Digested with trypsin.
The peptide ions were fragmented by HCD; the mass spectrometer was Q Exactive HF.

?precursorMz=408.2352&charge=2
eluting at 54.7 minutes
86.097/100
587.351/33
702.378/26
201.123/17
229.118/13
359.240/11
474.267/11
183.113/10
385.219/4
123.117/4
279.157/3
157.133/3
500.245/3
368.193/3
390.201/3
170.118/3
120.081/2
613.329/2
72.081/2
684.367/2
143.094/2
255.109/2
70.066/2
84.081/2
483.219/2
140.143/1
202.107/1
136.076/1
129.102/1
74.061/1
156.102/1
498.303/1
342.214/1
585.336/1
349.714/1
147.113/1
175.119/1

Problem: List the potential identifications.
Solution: LDLDRIA (prob. 99%)

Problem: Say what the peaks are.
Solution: [(86.097, "Imm-L/I"), (587.351, "y5"), (702.378, "y6"), (201.123, "a2"), (229.118, "b2"), (359.240, "y3"), (474.267, "y4"), (385.219, "internal LDR"), (500.245, "internal DLDR"), (613.329, "b5"), (684.367, "y6-H2O"), (498.303, "internal LDRI"), (342.214, "y3-NH3"), (585.336, "a5")]

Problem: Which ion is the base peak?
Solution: The m/z 86.097 peak is Imm-L/I, meaning the immonium ion of leucine or isoleucine.